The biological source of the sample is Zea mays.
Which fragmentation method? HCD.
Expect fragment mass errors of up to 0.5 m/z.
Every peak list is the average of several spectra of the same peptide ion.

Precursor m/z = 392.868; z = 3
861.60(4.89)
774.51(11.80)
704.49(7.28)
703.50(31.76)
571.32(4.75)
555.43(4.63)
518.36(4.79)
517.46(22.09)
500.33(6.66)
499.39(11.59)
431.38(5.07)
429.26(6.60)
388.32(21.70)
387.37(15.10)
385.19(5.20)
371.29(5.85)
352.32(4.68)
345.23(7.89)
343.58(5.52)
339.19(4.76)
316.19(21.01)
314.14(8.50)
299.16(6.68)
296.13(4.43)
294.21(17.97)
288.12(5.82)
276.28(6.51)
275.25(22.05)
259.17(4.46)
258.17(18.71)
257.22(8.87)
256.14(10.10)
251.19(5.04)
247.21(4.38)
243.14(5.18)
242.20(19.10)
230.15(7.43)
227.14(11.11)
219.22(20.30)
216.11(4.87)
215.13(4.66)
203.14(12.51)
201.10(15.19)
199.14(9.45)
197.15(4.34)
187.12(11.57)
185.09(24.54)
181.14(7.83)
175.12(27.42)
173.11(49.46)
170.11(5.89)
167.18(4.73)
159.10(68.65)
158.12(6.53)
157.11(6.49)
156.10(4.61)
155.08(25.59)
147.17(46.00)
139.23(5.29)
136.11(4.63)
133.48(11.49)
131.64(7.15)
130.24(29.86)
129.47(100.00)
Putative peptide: AEDSAWELKK (secure, 99%)
Mods: none
Elemental formula: C52H81N13O18
Theoretical neutral mass: 1175.5823 Da
Cleavages seen: 8 of 9
Stretches of unproven order: A1-E2
Interpreted peaks:
861.60(4.89) y7+
774.51(11.80) y6+
704.49(7.28) y5+ isotope
703.50(31.76) y5+
571.32(4.75) unknown
555.43(4.63) unknown
518.36(4.79) y4+ isotope
517.46(22.09) y4+
500.33(6.66) unknown
499.39(11.59) y4-H2O+
431.38(5.07) y7++
429.26(6.60) unknown
388.32(21.70) y3+
387.37(15.10) unknown
385.19(5.20) b4-H2O+
371.29(5.85) y3-NH3+
352.32(4.68) y5++
345.23(7.89) unknown
343.58(5.52) unknown
339.19(4.76) unknown
316.19(21.01) b3+
314.14(8.50) unknown
299.16(6.68) unknown
296.13(4.43) unknown
294.21(17.97) unknown
288.12(5.82) unknown
276.28(6.51) unknown
275.25(22.05) y2+
259.17(4.46) unknown
258.17(18.71) unknown
257.22(8.87) unknown
256.14(10.10) unknown
251.19(5.04) unknown
247.21(4.38) unknown
243.14(5.18) unknown
242.20(19.10) unknown
230.15(7.43) unknown
227.14(11.11) unknown
219.22(20.30) unknown
216.11(4.87) unknown
215.13(4.66) unknown
203.14(12.51) unknown
201.10(15.19) b2+
199.14(9.45) unknown
197.15(4.34) unknown
187.12(11.57) unknown
185.09(24.54) unknown
181.14(7.83) unknown
175.12(27.42) unknown
173.11(49.46) a2+
170.11(5.89) unknown
167.18(4.73) unknown
159.10(68.65) Imm-W
158.12(6.53) unknown
157.11(6.49) unknown
156.10(4.61) unknown
155.08(25.59) unknown
147.17(46.00) y1+
139.23(5.29) unknown
136.11(4.63) unknown
133.48(11.49) unknown
131.64(7.15) unknown
130.24(29.86) unknown
129.47(100.00) unknown